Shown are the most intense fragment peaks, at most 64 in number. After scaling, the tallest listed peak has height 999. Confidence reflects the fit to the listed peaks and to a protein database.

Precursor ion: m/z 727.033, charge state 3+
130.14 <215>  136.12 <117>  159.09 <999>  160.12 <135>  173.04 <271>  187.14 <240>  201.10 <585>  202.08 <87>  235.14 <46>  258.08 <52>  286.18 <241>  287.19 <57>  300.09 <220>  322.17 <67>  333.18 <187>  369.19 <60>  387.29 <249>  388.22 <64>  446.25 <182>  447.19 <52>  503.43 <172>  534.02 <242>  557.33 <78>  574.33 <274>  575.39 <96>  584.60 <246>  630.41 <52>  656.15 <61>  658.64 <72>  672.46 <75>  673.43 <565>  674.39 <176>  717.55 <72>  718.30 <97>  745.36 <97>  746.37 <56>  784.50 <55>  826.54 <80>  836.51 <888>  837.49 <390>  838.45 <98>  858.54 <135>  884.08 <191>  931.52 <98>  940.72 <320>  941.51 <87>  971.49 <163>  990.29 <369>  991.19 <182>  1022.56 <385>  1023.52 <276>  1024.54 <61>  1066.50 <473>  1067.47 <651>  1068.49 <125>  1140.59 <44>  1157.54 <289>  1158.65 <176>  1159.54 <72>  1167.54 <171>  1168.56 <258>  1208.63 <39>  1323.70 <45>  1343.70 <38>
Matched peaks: 130.14 y1-NH3, 136.12 immonium Y, 159.09 immonium W, 173.04 a2, 201.10 b2, 258.08 y2-H2O, 300.09 b3, 333.18 y3, 446.25 y4, 447.19 y4 M+1, 557.33 y5-NH3, 574.33 y5, 575.39 y5 M+1, 672.46 b12(2+), 673.43 y6, 674.39 y6 M+1, 826.54 y14(2+), 836.51 y7, 837.49 y7 M+1, 858.54 b15-H2O(2+), 884.08 y15(2+), 931.52 y16-H2O(2+), 940.72 y16(2+), 971.49 b10, 990.29 y17(2+), 1022.56 y8, 1023.52 y8 M+1, 1140.59 b11-NH3, 1157.54 b11, 1158.65 b11 M+1, 1208.63 y9, 1343.70 b12
Top candidate: AEVIDKNSGGWWYVQIGEK
Est. probability: 0.99
Mods: none
Elemental formula: C100H147N25O30
Calculated monoisotopic mass: 2178.0746 Da
Share of listed intensity explained: 63%
Backbone bonds with an ion: 11 of 18
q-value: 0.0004
Protein match: SH3 and PX domain-containing protein 2A (SH3PXD2A, Q5TCZ1)
Position in protein: 475-493
Protein's organism: Homo sapiens
Precursor neutral mass: 2178.077 Da
Order not fixed by the main ion series: A1-E2, K6-G10, G17-K19

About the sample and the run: The sample is from Homo sapiens. Conditions of this sample: strain: MDA-MB-231; material: cell lysate; treatment: plated on fibrillar type I collagen; time: 90 min on collagen; extract: anti-GFP immunoprecipitation (GFP-Trap), on-bead digest. enzyme=trypsin. How were the spectra acquired? On Orbitrap Fusion, using HCD. The fragment scans are low resolution (about ±0.5 m/z).